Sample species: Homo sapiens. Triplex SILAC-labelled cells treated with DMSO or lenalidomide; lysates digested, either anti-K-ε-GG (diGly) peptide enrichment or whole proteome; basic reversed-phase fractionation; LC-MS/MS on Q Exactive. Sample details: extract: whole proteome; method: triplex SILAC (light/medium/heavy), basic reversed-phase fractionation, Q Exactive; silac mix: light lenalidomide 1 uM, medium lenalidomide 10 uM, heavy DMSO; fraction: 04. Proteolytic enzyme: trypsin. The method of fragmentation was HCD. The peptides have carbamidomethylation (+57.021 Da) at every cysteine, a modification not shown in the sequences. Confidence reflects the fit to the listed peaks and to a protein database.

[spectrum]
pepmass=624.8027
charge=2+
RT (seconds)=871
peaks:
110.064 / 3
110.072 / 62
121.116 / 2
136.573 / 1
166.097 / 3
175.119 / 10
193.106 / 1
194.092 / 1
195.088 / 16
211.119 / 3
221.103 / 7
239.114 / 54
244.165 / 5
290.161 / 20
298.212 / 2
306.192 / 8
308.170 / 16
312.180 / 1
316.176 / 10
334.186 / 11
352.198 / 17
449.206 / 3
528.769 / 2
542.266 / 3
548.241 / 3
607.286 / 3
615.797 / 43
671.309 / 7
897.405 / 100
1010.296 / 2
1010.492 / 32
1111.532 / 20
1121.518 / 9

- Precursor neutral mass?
  By the relation M = (m/z − 1.00728) × 2, M is 1247.591 Da.

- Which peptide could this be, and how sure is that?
  HTIPEEETHR
Assignment confidence: 0.99

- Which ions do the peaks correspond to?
  imm H: 110.07
y1: 175.12
a2: 211.12
b2-18: 221.10
b2: 239.11
y2: 312.18
b3-18: 334.19
b3: 352.20
y7^2+: 449.21
y4: 542.27
precursor-18^2+: 615.80
y5: 671.31
y7: 897.41
y8: 1010.49
y9: 1111.53

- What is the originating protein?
  Protein unc-13 homolog D (UNC13D, Q70J99), residues 163 to 172.

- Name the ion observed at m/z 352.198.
  The ion at m/z 352.198 is b3, corresponding to the first 3 residues (HTI), charge 1+.

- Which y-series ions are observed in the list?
  y1, y2, y4, y5, y7, y8 and y9.